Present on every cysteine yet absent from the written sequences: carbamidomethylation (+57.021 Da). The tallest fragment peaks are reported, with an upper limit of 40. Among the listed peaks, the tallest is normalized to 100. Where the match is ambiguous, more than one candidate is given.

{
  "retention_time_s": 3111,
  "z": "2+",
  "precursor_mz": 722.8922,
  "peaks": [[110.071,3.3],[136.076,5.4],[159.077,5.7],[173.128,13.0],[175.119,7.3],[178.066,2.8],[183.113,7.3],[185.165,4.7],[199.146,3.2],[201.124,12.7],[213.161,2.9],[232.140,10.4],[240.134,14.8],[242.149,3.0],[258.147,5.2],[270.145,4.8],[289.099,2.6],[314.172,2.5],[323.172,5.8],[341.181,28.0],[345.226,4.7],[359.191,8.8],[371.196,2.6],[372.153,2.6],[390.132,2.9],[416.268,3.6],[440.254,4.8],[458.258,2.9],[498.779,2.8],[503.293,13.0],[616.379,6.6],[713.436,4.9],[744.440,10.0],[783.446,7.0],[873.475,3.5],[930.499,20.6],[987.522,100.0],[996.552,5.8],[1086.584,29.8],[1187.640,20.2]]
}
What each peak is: b2 159.077, internal VT-CO 173.128, y1 175.119, internal VT-H2O 183.113, internal VT 201.124, y2 232.140, b3-H2O 240.134, internal QI 242.149, b3 258.147, b4-H2O 341.181, y3 345.226, b4 359.191, internal GGEQ 372.153, y4 416.268, b5-H2O 440.254, b5 458.258, y5 503.293, y6 616.379, y7 744.440, y8 873.475, y9 930.499, y10 987.522, y11 1086.584, y12 1187.640
Likeliest peptide: ASVTVGGEQISAIGR [very high, 99%]
Mods: none; Elemental formula: C60H105N19O22; Monoisotopic mass: 1443.7682 Da; Mass error: +1.2 ppm; Source protein: D-aminoacyl-tRNA deacylase 1 (DTD1, Q8TEA8); Precursor neutral mass: 1443.770 Da

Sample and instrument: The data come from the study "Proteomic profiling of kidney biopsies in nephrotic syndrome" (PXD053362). Sample source (organism): Homo sapiens. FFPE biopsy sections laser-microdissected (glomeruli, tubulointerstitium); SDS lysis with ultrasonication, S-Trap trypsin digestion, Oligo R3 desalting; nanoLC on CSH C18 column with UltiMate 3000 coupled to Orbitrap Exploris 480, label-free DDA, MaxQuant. Recorded for this sample: material: laser-microdissected kidney biopsy tissue (FFPE); clinical group: idiopathic nephrotic syndrome. The digest was prepared with trypsin. The instrument was Orbitrap Exploris 480, and the fragmentation method was HCD.